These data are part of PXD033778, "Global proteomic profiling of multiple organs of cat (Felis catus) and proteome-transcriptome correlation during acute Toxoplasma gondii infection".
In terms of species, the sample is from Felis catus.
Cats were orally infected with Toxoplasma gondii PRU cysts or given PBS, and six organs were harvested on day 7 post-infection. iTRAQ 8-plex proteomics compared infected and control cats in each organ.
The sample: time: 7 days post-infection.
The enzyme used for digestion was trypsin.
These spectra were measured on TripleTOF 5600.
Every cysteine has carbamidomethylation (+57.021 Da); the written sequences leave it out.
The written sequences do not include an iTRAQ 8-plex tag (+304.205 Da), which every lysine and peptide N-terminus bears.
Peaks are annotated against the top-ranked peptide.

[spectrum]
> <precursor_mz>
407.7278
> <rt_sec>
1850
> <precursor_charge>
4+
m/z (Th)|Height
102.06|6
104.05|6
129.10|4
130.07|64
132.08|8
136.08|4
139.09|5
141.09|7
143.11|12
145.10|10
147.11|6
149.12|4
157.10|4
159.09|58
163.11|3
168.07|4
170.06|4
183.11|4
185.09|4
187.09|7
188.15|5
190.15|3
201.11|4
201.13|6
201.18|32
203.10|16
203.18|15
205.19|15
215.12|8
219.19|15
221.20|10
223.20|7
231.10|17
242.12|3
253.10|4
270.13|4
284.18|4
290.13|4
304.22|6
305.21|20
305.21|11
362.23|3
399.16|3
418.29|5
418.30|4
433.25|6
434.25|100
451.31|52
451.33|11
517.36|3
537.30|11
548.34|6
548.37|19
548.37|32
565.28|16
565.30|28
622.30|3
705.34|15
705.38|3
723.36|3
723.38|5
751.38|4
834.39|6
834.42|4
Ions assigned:
434.25 b1
159.09 immonium W
451.31 y1
548.37 y2
565.30 b2
537.30 a2
305.21 cleaved tag
104.05 immonium M
723.38 a3
834.42 b4-18
751.38 b3
Peptide call: EMWTEVPK
Certainty: 99%
Molecular formula: C60[13C]14H118N16[15N]2O20S; Monoisotopic mass: 1626.8901 Da; Precursor error: -4.9 ppm; Intensity explained: 40%; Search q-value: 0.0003; Species: Felis catus; Neutral mass: 1626.882 Da; Residues whose order the peaks leave open: T4-V6